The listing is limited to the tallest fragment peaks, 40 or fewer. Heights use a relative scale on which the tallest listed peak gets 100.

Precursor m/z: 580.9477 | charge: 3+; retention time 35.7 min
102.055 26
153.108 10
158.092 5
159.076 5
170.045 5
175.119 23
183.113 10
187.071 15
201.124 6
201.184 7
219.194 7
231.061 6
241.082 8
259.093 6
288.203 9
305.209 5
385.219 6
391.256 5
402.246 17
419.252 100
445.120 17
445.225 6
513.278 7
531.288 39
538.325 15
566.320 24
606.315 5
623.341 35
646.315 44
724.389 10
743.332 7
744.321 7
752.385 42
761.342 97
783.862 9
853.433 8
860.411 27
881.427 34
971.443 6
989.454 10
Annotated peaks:
- 419.252: b1
- 761.342: y6
- 646.315: y5
- 752.385: b4
- 531.288: y4
- 623.341: b3
- 881.427: b5
- 860.411: y7
- 102.055: Imm-E
- 566.320: b2
- 175.119: y1
- 402.246: y3
- 538.325: a2
- 187.071: internal GE
- 989.454: y8
- 724.389: a4
- 288.203: y2
- 853.433: a5
- 241.082: internal EE-18
- 513.278: y4-18
- 743.332: y6-18
- 744.321: y6-17
- 971.443: y8-18
- 259.093: internal EE
- 231.061: internal DD
- 385.219: y3-17
- 305.209: intact tag
- 606.315: b3-17
- 158.092: y1-17
- 391.256: a1
- 159.076: internal GE-28
Leading candidate: (+304.21)-NFGEEVDDENLR (0.99)
Modifications: an iTRAQ 8-plex tag on the N-terminus
Calculated monoisotopic mass: 1739.8269 Da
Share of listed intensity explained: 89%
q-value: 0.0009
Precursor neutral mass: 1739.821 Da

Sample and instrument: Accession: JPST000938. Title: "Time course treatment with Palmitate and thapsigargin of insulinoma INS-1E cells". The sample was taken from Rattus rattus. Sample conditions: material: INS-1E insulinoma cells; strain: INS-1E. The digest was prepared with trypsin. Spectra were recorded on LTQ Orbitrap Velos using HCD fragmentation.